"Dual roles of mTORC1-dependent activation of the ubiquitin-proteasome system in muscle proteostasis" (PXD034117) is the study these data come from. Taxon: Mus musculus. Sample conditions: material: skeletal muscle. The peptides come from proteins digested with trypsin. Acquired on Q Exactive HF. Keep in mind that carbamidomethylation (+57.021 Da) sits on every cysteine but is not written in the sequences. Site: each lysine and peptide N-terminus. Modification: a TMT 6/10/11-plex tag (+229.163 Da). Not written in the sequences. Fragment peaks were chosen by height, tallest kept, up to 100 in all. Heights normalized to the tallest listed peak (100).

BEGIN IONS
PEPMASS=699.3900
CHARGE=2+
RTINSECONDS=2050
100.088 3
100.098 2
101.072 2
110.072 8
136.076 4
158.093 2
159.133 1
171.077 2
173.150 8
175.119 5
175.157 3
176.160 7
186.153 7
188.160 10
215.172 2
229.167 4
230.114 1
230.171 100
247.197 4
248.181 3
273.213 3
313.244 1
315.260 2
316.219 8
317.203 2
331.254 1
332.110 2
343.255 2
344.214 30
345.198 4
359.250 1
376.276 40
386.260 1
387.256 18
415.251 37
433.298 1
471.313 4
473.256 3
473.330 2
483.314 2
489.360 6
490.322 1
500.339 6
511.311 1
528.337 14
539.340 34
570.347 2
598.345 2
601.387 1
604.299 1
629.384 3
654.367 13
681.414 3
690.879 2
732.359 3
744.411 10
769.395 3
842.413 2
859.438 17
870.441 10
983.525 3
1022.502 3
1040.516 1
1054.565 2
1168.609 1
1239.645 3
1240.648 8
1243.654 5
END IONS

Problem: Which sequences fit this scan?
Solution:
#1 NAITDDYK, probability 99%

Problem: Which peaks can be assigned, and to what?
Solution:
136.08  imm. Y
230.17  tag ion
316.22  a1
332.11  int(TDD)
344.21  b1
359.25  y1-17
376.28  y1
387.26  a2
415.25  b2
500.34  a3
511.31  b3-17
528.34  b3
539.34  y2
601.39  a4
629.38  b4
654.37  y3
690.88  prec-17^2+
744.41  b5
769.40  y4
842.41  b6-17
859.44  b6
870.44  y5
983.53  y6
1022.50  b7
1054.57  y7

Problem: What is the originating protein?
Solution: MAP kinase-activated protein kinase 2 (Mapkapk2, P49138), residues 43 to 50.

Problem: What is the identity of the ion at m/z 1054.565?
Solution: You are looking at y7 at m/z 1054.565, which corresponds to the last 7 residues (AITDDYK), charge 1+.

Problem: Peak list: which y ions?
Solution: y1, y2, y3, y4, y5, y6 and y7.

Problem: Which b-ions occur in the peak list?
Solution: b1, b2, b3, b4, b5, b6 and b7.